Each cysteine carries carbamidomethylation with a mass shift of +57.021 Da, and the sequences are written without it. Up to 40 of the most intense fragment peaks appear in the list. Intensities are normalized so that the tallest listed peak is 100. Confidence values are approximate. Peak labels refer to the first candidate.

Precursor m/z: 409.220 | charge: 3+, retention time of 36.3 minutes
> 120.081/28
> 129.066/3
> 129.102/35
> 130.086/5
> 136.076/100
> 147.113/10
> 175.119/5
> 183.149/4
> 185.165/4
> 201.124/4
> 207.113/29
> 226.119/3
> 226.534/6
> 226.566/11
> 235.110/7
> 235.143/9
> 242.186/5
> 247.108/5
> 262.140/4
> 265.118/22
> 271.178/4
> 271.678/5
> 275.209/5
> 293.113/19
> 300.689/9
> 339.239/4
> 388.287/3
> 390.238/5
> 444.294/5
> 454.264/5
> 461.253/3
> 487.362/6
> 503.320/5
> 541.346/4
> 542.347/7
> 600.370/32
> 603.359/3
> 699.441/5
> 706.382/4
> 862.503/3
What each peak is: {"y1 +K": 147.113, "y2 +D": 262.140, "y3 +K": 390.238, "y4 +L": 503.320, "y5 +P": 600.370, "y5²⁺": 300.689, "y6 +V": 699.441, "y7 +Y": 862.503, "b2 +AY": 235.110, "y1-H2O": 129.102, "y1-NH3": 130.086, "a2": 207.113, "internal LK": 242.186, "internal YE-CO": 265.118, "internal YE": 293.113, "internal PLK": 339.239, "internal PLKD": 454.264, "immonium Y": 136.076}
Top candidate: AYEYVPLKDK (0.99)
Elemental formula: C58H88N12O17
Explained intensity: 70%
Backbone bonds with an ion: 8 of 9
Measured neutral mass: 1224.638 Da

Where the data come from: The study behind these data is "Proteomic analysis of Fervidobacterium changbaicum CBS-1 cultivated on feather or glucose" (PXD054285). Species: Fervidobacterium changbaicum. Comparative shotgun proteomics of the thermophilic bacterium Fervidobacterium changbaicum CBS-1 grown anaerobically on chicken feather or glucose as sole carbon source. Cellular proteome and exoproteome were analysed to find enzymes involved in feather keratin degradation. The sample: strain: CBS-1; genome: CP026721. Digested with trypsin. The experiment used Orbitrap Exploris 480 as its mass spectrometer.